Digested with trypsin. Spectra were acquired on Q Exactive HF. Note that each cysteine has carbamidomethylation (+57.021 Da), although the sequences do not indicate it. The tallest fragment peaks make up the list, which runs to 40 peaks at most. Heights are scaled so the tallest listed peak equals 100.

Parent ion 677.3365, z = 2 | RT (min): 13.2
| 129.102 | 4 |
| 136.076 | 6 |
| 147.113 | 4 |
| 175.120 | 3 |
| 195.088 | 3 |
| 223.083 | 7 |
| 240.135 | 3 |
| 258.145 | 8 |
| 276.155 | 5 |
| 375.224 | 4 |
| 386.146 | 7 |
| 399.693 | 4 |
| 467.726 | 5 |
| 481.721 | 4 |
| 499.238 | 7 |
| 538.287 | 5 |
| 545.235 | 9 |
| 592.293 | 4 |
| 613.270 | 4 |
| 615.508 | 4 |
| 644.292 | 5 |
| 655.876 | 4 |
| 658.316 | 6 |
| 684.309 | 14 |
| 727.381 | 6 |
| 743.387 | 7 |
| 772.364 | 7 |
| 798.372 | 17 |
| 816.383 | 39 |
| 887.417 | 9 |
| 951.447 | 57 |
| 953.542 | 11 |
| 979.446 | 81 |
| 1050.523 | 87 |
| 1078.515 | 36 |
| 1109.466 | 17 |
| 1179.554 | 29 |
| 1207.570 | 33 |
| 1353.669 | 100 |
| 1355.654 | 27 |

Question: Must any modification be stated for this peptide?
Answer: No modification to report.

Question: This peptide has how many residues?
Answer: 12 residues in total.

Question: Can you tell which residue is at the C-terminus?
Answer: Lysine, written K.

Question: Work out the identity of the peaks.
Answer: 1353.67 is prec, 1050.52 is a10, 979.45 is b9, 951.45 is a9, 816.38 is b8, 1078.52 is b10, 1207.57 is b11, 798.37 is b8-18, 545.24 is b5, 258.15 is y2-18, 136.08 is Y immonium, 658.32 is b6, 538.29 is y4, 276.16 is y2, 129.10 is y1-18, 147.11 is y1, 375.22 is y3, 399.69 is b8-18^2

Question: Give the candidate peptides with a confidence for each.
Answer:
* GRDSEIGTYVEK [very strong]

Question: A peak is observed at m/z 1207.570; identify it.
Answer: The identity of the m/z 1207.570 peak is b11: the first 11 residues (GRDSEIGTYVE), charge 1+.

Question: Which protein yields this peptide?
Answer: Uncharacterized protein (CHLRE_12g535950v5, A8IVJ7), residues 220 to 231 (shared; other genes: 1).